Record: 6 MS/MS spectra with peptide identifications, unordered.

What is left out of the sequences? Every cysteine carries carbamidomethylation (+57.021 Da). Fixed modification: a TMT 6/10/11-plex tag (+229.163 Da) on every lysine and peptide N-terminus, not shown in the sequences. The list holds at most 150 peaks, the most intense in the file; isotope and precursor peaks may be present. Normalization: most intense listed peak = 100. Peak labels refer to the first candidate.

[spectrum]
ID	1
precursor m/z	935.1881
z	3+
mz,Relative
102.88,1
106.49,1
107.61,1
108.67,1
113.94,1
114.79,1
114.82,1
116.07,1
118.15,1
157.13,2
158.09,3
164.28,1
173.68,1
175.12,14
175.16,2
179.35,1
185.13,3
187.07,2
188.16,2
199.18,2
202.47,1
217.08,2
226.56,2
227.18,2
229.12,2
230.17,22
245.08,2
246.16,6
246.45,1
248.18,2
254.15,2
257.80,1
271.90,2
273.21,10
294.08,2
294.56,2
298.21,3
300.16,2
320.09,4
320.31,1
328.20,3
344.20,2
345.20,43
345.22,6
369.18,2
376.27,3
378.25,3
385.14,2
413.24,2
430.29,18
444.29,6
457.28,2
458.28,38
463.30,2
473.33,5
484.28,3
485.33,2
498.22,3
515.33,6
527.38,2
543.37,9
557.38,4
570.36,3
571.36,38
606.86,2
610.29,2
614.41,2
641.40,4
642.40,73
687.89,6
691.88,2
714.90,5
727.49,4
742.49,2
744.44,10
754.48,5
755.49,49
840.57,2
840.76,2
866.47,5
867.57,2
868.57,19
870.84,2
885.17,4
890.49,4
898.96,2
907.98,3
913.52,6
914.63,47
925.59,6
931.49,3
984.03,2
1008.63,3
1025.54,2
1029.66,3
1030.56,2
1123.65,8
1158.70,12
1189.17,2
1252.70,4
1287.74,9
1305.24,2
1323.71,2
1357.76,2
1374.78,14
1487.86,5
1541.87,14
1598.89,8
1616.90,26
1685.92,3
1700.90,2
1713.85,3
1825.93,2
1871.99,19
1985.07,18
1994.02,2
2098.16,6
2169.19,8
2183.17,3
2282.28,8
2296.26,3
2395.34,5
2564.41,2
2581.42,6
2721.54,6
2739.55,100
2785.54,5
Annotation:
157.13 internal-IA-CO
158.09 y1-NH3
175.12 y1
185.13 internal-IA
199.18 internal-II-CO
217.08 internal-SE
227.18 internal-II
230.17 whole tag
245.08 internal-DE
246.16 y2
298.21 internal-IIA
320.09 internal-GM(ox)D
328.20 y3-NH3
345.20 b1
345.22 y3
430.29 a2
444.29 y4
458.28 b2
515.33 y7^2
543.37 a3
557.38 y5
571.36 b3
614.41 a4
642.40 b4
687.89 y10^2
727.49 a5
744.44 y11^2
755.49 b5
840.57 a6
866.47 y13^2
868.57 b6
914.63 y6
925.59 b7
1008.63 b8-CH4SO
1029.66 y7
1123.65 b9-CH4SO
1158.70 y8
1252.70 b10-CH4SO
1287.74 y9
1357.76 y10-NH3
1374.78 y10
1487.86 y11
1598.89 y12-H2O
1616.90 y12
1825.93 b15-CH4SO
1871.99 y15-CH4SO
1985.07 y16-CH4SO
2098.16 y17-CH4SO
2169.19 y18-CH4SO
2183.17 b16-CH4SO
2282.28 y19-CH4SO
2296.26 b17-CH4SO
2395.34 b18-CH4SO
What it could be:
  DIIAILGM(ox)DELSEEDKLVVAR	almost certain, 99%
Elemental formula: C117[13C]8H213N27[15N]2O40S
Calculated monoisotopic mass: 2802.5454 Da
Mass error: -1.1 ppm
Matched intensity: 69%
Cleavages seen: 20 of 20

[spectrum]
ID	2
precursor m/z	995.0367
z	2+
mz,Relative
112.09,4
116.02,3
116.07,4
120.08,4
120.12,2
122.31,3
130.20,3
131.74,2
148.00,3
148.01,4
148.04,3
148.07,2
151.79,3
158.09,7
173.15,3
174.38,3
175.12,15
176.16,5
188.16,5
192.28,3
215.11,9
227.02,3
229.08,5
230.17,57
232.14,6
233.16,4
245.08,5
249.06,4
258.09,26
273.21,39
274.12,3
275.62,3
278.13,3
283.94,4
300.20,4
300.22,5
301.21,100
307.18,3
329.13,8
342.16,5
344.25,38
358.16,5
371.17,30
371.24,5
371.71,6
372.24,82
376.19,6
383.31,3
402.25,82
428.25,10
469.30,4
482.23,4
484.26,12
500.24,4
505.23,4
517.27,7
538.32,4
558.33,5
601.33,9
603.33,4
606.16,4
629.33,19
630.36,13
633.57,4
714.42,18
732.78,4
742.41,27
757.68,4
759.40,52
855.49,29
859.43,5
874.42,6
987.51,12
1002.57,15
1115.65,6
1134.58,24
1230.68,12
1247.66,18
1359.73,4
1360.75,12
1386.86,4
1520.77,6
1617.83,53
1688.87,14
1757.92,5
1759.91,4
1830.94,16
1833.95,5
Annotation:
112.09 imm. R-NH3
120.08 imm. F
158.09 y1-NH3
175.12 y1
215.11 y2-NH3
230.17 whole tag
232.14 y2
245.08 internal-DE
258.09 internal-PC
273.21 a1
274.12 internal-CI
301.21 b1
329.13 internal-APC
344.25 a2
358.16 internal-IDE
371.17 internal-PCI
372.24 b2
376.19 internal-FID
402.25 y4
469.30 b3
484.26 internal-PCII
500.24 y5-NH3
505.23 internal-FIDE
517.27 y5
601.33 a4
629.33 b4
630.36 y6
714.42 a5
742.41 b5
759.40 y7
855.49 b6
874.42 y8
987.51 y9
1002.57 b7
1115.65 b8
1134.58 y10
1230.68 b9
1247.66 y11
1359.73 b10
1360.75 y12
1520.77 y13
1617.83 y14
1688.87 y15
1757.92 b14
What it could be:
  AAPCIIFIDEIDAVGR	almost certain, 99%
Elemental formula: C86[13C]4H146N21[15N]O26S
Calculated monoisotopic mass: 1988.0604 Da
Mass error: -0.8 ppm
Matched intensity: 83%
Cleavages seen: 14 of 15

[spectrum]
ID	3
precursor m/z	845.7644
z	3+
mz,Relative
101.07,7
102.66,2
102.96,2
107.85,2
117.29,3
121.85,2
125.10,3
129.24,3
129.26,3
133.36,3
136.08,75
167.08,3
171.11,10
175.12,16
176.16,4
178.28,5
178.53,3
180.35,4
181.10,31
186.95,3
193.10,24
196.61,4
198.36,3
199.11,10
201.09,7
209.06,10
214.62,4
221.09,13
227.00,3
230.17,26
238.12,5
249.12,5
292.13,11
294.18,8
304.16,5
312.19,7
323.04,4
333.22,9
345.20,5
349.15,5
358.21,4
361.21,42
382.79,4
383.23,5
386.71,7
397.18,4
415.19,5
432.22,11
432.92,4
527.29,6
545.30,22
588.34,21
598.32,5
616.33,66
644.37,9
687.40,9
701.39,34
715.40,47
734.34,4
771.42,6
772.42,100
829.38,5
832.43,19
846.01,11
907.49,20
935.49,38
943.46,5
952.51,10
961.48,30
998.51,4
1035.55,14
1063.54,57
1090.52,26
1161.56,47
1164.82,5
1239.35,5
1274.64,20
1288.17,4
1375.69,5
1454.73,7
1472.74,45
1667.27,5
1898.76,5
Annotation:
101.07 imm. Q
136.08 imm. Y
171.11 internal-AV
175.12 y1
181.10 internal-PT-H2O
193.10 internal-GY-CO
199.11 internal-PT
201.09 internal-AE
221.09 internal-GY
230.17 whole tag
292.13 internal-YQ
294.18 internal-PTL-H2O
304.16 y2
312.19 internal-PTL
333.22 a1
349.15 internal-GYQ
361.21 b1
383.23 internal-PTLA
415.19 y3-NH3
432.22 y3
527.29 b3-H2O
545.30 b3
588.34 a4
598.32 b4-H2O
616.33 b4
644.37 y5
687.40 a5
701.39 y6
715.40 b5
772.42 b6
832.43 y7
907.49 a7
935.49 b7
943.46 y8-H2O
961.48 y8
1035.55 a8
1063.54 b8
1090.52 y9
1161.56 y10
1274.64 y11
1375.69 y12
1454.73 y13-H2O
1472.74 y13
What it could be:
  MPSAVGYQPTLAEEMGVLQER	almost certain, 99%
Elemental formula: C107[13C]4H180N27[15N]O35S2
Calculated monoisotopic mass: 2534.2712 Da
Mass error: +0.1 ppm
Matched intensity: 85%
Cleavages seen: 18 of 20

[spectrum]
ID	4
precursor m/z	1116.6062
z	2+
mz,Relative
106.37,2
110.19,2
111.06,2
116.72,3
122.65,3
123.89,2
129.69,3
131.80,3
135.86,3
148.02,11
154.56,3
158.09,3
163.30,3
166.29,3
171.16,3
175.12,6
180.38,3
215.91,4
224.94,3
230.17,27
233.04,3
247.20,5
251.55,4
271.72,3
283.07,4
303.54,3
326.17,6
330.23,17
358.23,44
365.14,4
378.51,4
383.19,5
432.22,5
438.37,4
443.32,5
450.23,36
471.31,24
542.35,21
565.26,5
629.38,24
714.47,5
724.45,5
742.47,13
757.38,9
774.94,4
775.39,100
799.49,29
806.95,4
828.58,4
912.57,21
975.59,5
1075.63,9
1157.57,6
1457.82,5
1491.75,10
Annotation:
158.09 y1-NH3
175.12 y1
230.17 whole tag
326.17 internal-DPL
330.23 a1
358.23 b1
383.19 internal-PAVD
432.22 y4-H2O
443.32 a2
450.23 y4
471.31 b2
542.35 b3
565.26 y5
629.38 b4
714.47 a5
724.45 b5-H2O
742.47 b5
757.38 y7-H2O
775.39 y7
799.49 b6
912.57 b7
1075.63 b8
1157.57 y11
1457.82 b12
What it could be:
  QIASLGIYPAVDPLDSTSR	almost certain, 99%
Elemental formula: C96[13C]4H163N24[15N]O32
Calculated monoisotopic mass: 2231.2001 Da
Mass error: -1.0 ppm
Matched intensity: 78%
Cleavages seen: 12 of 18

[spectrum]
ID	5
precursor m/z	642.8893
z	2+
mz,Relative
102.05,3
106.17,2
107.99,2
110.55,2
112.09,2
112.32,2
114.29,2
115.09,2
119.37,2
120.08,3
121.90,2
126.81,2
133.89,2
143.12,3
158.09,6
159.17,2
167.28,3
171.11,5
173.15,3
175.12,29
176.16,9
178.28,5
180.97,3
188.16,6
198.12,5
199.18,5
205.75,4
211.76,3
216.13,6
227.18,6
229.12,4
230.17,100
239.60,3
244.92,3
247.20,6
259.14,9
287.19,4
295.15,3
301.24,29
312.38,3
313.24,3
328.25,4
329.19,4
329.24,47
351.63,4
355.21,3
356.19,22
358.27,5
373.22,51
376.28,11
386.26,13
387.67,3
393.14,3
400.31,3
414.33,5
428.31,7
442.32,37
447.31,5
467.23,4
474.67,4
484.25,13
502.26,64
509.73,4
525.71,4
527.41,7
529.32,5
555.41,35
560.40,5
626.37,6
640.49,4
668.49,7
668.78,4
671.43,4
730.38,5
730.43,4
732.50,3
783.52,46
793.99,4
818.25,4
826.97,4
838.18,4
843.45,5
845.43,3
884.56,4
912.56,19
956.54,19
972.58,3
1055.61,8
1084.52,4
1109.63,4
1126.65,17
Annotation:
102.05 imm. E
112.09 imm. R-NH3
158.09 y1-NH3
175.12 y1
199.18 internal-LI-CO
227.18 internal-LI
229.12 internal-LD
230.17 whole tag
259.14 y2-NH3
301.24 a1
329.24 b1
355.21 y3-H2O
356.19 y3-NH3
373.22 y3
414.33 a2
442.32 b2
484.25 y4-H2O
502.26 y4
527.41 a3
555.41 b3
640.49 a4
668.49 b4
730.38 y6
783.52 b5
843.45 y7
884.56 a6
912.56 b6
956.54 y8
What it could be:
  VLILDEPTR	highly likely, 90%
  VILLDEPTR	less likely, 10%
Elemental formula: C55[13C]4H102N13[15N]O17
Calculated monoisotopic mass: 1283.7652 Da
Mass error: -0.9 ppm
Matched intensity: 69%
Cleavages seen: 7 of 8

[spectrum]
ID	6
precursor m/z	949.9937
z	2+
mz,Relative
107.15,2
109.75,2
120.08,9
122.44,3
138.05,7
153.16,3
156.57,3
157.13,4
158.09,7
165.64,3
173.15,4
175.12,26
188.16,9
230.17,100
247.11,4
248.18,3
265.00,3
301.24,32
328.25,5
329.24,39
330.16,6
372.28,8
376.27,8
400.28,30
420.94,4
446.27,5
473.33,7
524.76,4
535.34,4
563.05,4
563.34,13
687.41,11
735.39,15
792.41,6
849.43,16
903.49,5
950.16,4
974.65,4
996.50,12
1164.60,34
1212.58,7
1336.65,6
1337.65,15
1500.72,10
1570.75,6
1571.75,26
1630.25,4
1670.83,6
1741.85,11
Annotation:
120.08 imm. F
158.09 y1-NH3
175.12 y1
230.17 whole tag
301.24 a1
329.24 b1
330.16 internal-SEL
372.28 a2
400.28 b2
446.27 y4
535.34 a3
563.34 b3
687.41 y6
735.39 b5
792.41 b6
849.43 b7
903.49 y8
996.50 b8
1164.60 y11
1212.58 b10
1336.65 y13
1570.75 y15
What it could be:
  VAYGDGGFSELQSAIR	almost certain, 99%
Elemental formula: C81[13C]4H132N21[15N]O27
Calculated monoisotopic mass: 1897.9737 Da
Mass error: -0.4 ppm
Matched intensity: 71%
Cleavages seen: 10 of 15

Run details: The digesting enzyme was trypsin. Acquisition was done on Orbitrap Fusion Lumos.